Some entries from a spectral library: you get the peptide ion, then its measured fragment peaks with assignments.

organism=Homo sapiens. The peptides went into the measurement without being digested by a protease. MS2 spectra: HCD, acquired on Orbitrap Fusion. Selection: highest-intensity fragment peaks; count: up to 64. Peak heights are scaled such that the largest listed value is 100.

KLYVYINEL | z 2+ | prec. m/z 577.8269
1) 84.044 / 18 [E-18 immonium]
2) 84.080 / 74 [K-17 immonium]
3) 86.096 / 100 [L/I immonium]
4) 87.055 / 10 [N immonium]
5) 102.055 / 30 [E immonium]
6) 110.071 / 13
7) 120.080 / 28
8) 129.102 / 67
9) 132.101 / 64 [y1]
10) 136.075 / 70 [Y immonium]
11) 197.128 / 20
12) 197.164 / 11
13) 216.098 / 14 [int NE-28]
14) 217.154 / 16
15) 226.082 / 22 [int NE-18]
16) 235.144 / 18 [int YV-28]
17) 242.186 / 10 [b2]
18) 243.134 / 53 [y2-18]
19) 244.092 / 40 [int NE]
20) 247.144 / 22
21) 249.160 / 30 [int LY-28]
22) 261.144 / 18 [y2]
23) 263.139 / 18 [int YV]
24) 277.154 / 19 [int LY]
25) 294.145 / 10
26) 357.177 / 14 [y3-18]
27) 358.160 / 12 [y3-17]
28) 375.187 / 38 [y3]
29) 387.239 / 15 [b3-18]
30) 391.197 / 10 [int YIN]
31) 405.250 / 28 [b3]
32) 426.203 / 14 [int YVY]
33) 452.262 / 11
34) 468.764 / 11
35) 469.265 / 13
36) 476.323 / 14 [a4]
37) 488.272 / 15 [y4]
38) 504.318 / 82 [b4]
39) 512.279 / 50 [b8^2+]
40) 518.298 / 12
41) 518.800 / 35
42) 520.242 / 12 [int YINE]
43) 527.808 / 22
44) 527.890 / 13
45) 528.059 / 17
46) 528.762 / 10
47) 568.822 / 18 [parent-18^2+]
48) 569.317 / 27 [parent-17^2+]
49) 634.309 / 18 [y5-17]
50) 639.387 / 16 [a5]
51) 651.336 / 36 [y5]
52) 659.371 / 13
53) 667.382 / 86 [b5]
54) 780.466 / 93 [b6]
55) 796.445 / 14
56) 822.436 / 10
57) 823.437 / 17
58) 824.439 / 25
59) 894.509 / 56 [b7]
60) 909.528 / 15
61) 936.521 / 26
62) 937.524 / 43
63) 1023.551 / 86 [b8]
64) 1036.590 / 11
Conf.: 99%

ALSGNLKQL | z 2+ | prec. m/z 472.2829
1) 84.044 / 5 [Q-17 immonium]
2) 84.081 / 19 [K-17 immonium]
3) 86.096 / 100 [L/I immonium]
4) 87.055 / 17 [N immonium]
5) 101.071 / 5 [Q immonium]
6) 110.071 / 3
7) 120.081 / 4
8) 129.102 / 34
9) 131.081 / 2
10) 132.102 / 13 [y1]
11) 140.118 / 3
12) 145.061 / 5 [int SG]
13) 157.134 / 91 [a2]
14) 172.072 / 4 [int GN]
15) 173.129 / 12 [int LS-28]
16) 177.119 / 3
17) 185.129 / 40 [b2]
18) 185.165 / 3
19) 200.139 / 5 [int NL-28]
20) 201.124 / 5 [int LS]
21) 225.645 / 3
22) 228.134 / 3 [int NL]
23) 240.135 / 4
24) 242.150 / 10 [y2-18]
25) 242.186 / 5 [int LK]
26) 243.134 / 6 [y2-17]
27) 256.177 / 3
28) 259.104 / 21 [int SGN]
29) 260.161 / 7 [y2]
30) 272.161 / 4 [b3]
31) 274.172 / 4
32) 285.156 / 2 [int GNL]
33) 322.698 / 3
34) 327.167 / 3
35) 344.193 / 7
36) 371.224 / 4
37) 372.188 / 10 [int LSGN]
38) 380.222 / 6 [y7^2+]
39) 386.217 / 2
40) 386.717 / 7
41) 388.256 / 11 [y3]
42) 392.703 / 4
43) 406.735 / 6 [b8^2+]
44) 436.764 / 3 [y8^2+]
45) 449.280 / 3
46) 454.764 / 2
47) 463.277 / 19 [parent-18^2+]
48) 483.257 / 3
49) 500.283 / 5
50) 501.340 / 3 [y4]
51) 539.285 / 3 [b6-17]
52) 556.309 / 4 [b6]
53) 610.331 / 5
54) 611.318 / 3
55) 615.383 / 3 [y5]
56) 628.342 / 13
57) 672.404 / 10 [y6]
58) 684.404 / 6 [b7]
59) 716.430 / 2
60) 741.425 / 2 [y7-18]
61) 742.410 / 12 [y7-17]
62) 743.285 / 9
63) 759.436 / 66 [y7]
64) 812.461 / 13 [b8]
Conf.: 99%

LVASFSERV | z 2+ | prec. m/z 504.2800
1) 84.044 / 2 [E-18 immonium]
2) 84.081 / 5
3) 86.096 / 55 [L/I immonium]
4) 88.377 / 3
5) 102.055 / 2 [E immonium]
6) 104.053 / 9
7) 110.071 / 2
8) 115.087 / 1
9) 118.086 / 1 [y1]
10) 120.081 / 9 [F immonium]
11) 129.102 / 13
12) 132.102 / 5
13) 136.076 / 2
14) 143.118 / 18
15) 157.133 / 1
16) 159.076 / 2 [int AS]
17) 159.113 / 2
18) 171.113 / 7
19) 173.129 / 1
20) 173.484 / 2
21) 175.119 / 2
22) 185.165 / 51 [a2]
23) 187.071 / 1
24) 207.113 / 2 [int SF-28]
25) 213.160 / 33 [b2]
26) 217.082 / 2 [int SE]
27) 233.096 / 1
28) 235.108 / 2 [int SF]
29) 240.134 / 2
30) 257.161 / 3 [y2-17]
31) 260.197 / 4
32) 261.090 / 2
33) 274.188 / 3 [y2]
34) 284.197 / 6 [b3]
35) 288.135 / 1
36) 356.157 / 2
37) 371.229 / 3 [b4]
38) 391.195 / 2
39) 398.204 / 3 [y7^2+]
40) 403.230 / 2 [y3]
41) 418.699 / 5
42) 445.741 / 2 [b8^2+]
43) 446.261 / 1
44) 447.264 / 2
45) 490.262 / 10 [y4]
46) 494.746 / 1
47) 495.275 / 5 [parent-18^2+]
48) 538.263 / 2
49) 575.304 / 2
50) 576.308 / 3
51) 625.295 / 4
52) 637.331 / 11 [y5]
53) 678.321 / 3
54) 687.339 / 1
55) 696.332 / 11
56) 704.346 / 3
57) 705.350 / 6
58) 724.363 / 22 [y6]
59) 777.389 / 4 [y7-18]
60) 795.399 / 100 [y7]
61) 835.387 / 2
62) 836.389 / 11
63) 875.400 / 2
64) 894.467 / 7 [y8]
Conf.: 99%

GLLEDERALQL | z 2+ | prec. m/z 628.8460
1) 101.070 / 10 [Q immonium]
2) 102.054 / 5 [E immonium]
3) 104.052 / 5
4) 110.071 / 11
5) 120.080 / 9
6) 129.101 / 32
7) 132.101 / 12 [y1]
8) 136.075 / 7
9) 143.117 / 49 [a2]
10) 171.112 / 22 [b2]
11) 173.483 / 11
12) 187.143 / 6
13) 197.128 / 11
14) 215.138 / 11
15) 239.175 / 5
16) 242.149 / 30 [y2-18]
17) 243.133 / 36 [y2-17]
18) 260.160 / 33 [y2]
19) 284.196 / 18 [b3]
20) 302.083 / 6
21) 319.110 / 23
22) 413.239 / 8 [b4]
23) 432.194 / 14
24) 460.189 / 10
25) 470.271 / 5 [int ERAL]
26) 478.245 / 5 [y8-18^2+]
27) 486.266 / 5
28) 499.269 / 8 [b9^2+]
29) 507.783 / 5
30) 543.793 / 21 [y9^2+]
31) 554.791 / 6
32) 563.298 / 100 [b10^2+]
33) 574.336 / 7
34) 598.332 / 5
35) 600.383 / 11 [y5]
36) 609.638 / 6
37) 616.342 / 9
38) 619.840 / 14 [parent-18^2+]
39) 620.337 / 15 [parent-17^2+]
40) 620.825 / 6
41) 633.338 / 5
42) 635.267 / 7
43) 653.371 / 6
44) 712.398 / 5 [y6-17]
45) 713.357 / 10
46) 714.345 / 9
47) 729.424 / 33 [y6]
48) 731.368 / 8
49) 795.371 / 8
50) 796.367 / 9
51) 813.411 / 15 [b7]
52) 827.425 / 19 [y7-17]
53) 842.400 / 15
54) 844.451 / 55 [y7]
55) 856.451 / 8 [a8]
56) 861.441 / 5
57) 884.447 / 24 [b8]
58) 955.484 / 14 [y8-18]
59) 969.537 / 15 [a9]
60) 973.495 / 68 [y8]
61) 997.531 / 91 [b9]
62) 1086.579 / 33 [y9]
63) 1125.589 / 13 [b10]
64) 1138.464 / 5
Conf.: 99%

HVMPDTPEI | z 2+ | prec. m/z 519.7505
1) 84.044 / 4 [E-18 immonium]
2) 84.081 / 10
3) 86.096 / 80 [L/I immonium]
4) 87.055 / 6
5) 91.057 / 5
6) 110.071 / 28 [H immonium]
7) 118.086 / 4
8) 120.081 / 4
9) 129.102 / 10
10) 132.102 / 44 [y1]
11) 136.076 / 11
12) 145.097 / 4
13) 149.045 / 6
14) 157.134 / 4
15) 166.086 / 6
16) 167.055 / 14
17) 173.482 / 4
18) 187.144 / 4
19) 197.129 / 4
20) 199.108 / 21 [int TP]
21) 209.140 / 24 [a2]
22) 213.087 / 5 [int PD]
23) 227.103 / 44 [int PE]
24) 229.118 / 4
25) 237.135 / 30 [b2]
26) 239.095 / 4
27) 243.134 / 9 [y2-18]
28) 261.145 / 4 [y2]
29) 281.051 / 6
30) 296.124 / 6 [int PDT-18]
31) 299.062 / 52
32) 314.135 / 5 [int PDT]
33) 340.187 / 10 [y3-18]
34) 344.977 / 9
35) 350.165 / 53 [b3-18]
36) 358.198 / 70 [y3]
37) 359.029 / 5
38) 366.679 / 7
39) 368.175 / 34 [b3]
40) 380.677 / 10 [b7-18^2+]
41) 389.682 / 9 [b7^2+]
42) 413.235 / 4
43) 415.037 / 8
44) 427.165 / 5
45) 440.251 / 4
46) 445.174 / 4 [int MPDT]
47) 445.199 / 5 [b8-18^2+]
48) 454.203 / 19 [b8^2+]
49) 460.753 / 8
50) 503.108 / 6
51) 504.109 / 10
52) 510.745 / 21 [parent-18^2+]
53) 540.232 / 4 [int PDTPE]
54) 550.263 / 4
55) 580.256 / 15 [b5]
56) 598.336 / 7
57) 634.996 / 4
58) 635.662 / 4
59) 637.277 / 4
60) 653.311 / 5 [y6-18]
61) 663.293 / 36 [b6-18]
62) 671.326 / 6 [y6]
63) 681.303 / 100 [b6]
64) 907.397 / 60 [b8]
Conf.: 99%